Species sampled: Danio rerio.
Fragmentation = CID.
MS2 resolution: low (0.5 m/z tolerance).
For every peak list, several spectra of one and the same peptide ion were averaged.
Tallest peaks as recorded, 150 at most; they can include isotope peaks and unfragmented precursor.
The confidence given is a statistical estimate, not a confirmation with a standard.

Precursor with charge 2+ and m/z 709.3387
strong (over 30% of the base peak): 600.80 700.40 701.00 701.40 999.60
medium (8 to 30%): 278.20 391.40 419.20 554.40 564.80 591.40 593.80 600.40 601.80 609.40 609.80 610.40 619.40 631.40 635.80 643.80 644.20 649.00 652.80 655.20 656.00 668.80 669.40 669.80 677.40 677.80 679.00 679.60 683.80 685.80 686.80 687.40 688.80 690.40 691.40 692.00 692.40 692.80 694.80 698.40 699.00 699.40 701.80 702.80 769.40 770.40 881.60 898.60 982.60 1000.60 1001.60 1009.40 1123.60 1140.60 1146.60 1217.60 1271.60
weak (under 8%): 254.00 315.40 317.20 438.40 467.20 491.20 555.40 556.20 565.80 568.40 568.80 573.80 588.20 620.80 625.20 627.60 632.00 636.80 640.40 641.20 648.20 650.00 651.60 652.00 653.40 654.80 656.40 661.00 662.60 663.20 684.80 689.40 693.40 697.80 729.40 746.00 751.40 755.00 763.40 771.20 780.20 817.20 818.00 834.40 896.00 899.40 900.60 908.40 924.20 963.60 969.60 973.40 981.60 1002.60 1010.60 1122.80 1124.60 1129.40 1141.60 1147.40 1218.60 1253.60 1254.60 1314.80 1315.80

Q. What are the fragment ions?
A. 278.20: y2 | 391.40: y3 | 554.40: y4 | 769.40: y6 | 898.60: y7 | 999.60: y8 | 1146.60: y9 | 1217.60: y10 | 609.40: y10^2 | 419.20: b4 | 763.40: b7 | 1140.60: b10 | 1271.60: b11 | 751.40: y6-H2O | 981.60: y8-H2O | 631.40: b6-H2O | 1123.60: b10-NH3 | 1253.60: b11-H2O | 1254.60: b11-NH3 | 700.40: parent-H2O^2 | 770.40: y6 iso1 | 899.40: y7 iso1 | 1000.60: y8 iso1 | 1124.60: b10-NH3 iso1 | 1141.60: b10 iso1 | 1147.40: y9 iso1 | 1218.60: y10 iso1

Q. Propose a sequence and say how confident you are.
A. LSAM(ox)TENTYLMK
Certainty: secure, 99%

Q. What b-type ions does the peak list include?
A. b4, b7, b10 and b11.